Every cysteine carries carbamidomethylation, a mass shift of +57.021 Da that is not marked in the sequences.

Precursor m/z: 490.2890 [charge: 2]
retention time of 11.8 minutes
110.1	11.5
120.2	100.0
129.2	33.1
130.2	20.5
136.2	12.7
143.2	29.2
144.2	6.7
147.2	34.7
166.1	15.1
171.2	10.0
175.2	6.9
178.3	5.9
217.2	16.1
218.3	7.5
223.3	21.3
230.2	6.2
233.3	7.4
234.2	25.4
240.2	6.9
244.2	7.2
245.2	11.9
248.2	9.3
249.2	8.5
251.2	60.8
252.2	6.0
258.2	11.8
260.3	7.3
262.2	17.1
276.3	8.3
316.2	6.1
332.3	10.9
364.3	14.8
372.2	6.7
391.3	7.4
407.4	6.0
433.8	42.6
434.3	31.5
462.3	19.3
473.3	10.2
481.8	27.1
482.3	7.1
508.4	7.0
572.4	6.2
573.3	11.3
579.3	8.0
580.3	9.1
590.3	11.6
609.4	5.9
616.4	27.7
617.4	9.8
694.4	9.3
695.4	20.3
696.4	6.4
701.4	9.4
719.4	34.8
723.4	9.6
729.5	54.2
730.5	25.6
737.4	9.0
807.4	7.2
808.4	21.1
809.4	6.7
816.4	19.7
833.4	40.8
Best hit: LHLGNINAK
Match confidence: 99%
Modified residues: none | Chemical formula: C43H74N14O12 | Bonds covered: 5 of 8 | Protein: GDP-mannose 4,6-dehydratase (gmd, A9A1S9) | Organism: Nitrosopumilus maritimus | Neutral mass: 978.563 Da | Residues the ladder does not order: G4-I6, N7-A8
Annotation: {"251.2": "b2", "729.5": "y7", "433.8": "y8++", "833.4": "b8", "147.2": "y1", "129.2": "y1-H2O", "616.4": "y6", "730.5": "y7 M+1", "223.3": "a2 or y4++", "816.4": "b8-NH3", "364.3": "b3", "110.1": "H immonium", "332.3": "y3", "617.4": "y6 M+1", "233.3": "b2-H2O"}

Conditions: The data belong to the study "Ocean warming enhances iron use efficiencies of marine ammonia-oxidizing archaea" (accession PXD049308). Sample species: Nitrosopumilus maritimus SCM1. Sample conditions: strain: SCM1; material: whole cells; medium: trace metal clean medium with 1 mM ammonia. Proteolysis: trypsin. Recorded on Orbitrap Fusion. MS2 resolution: low (0.5 m/z tolerance).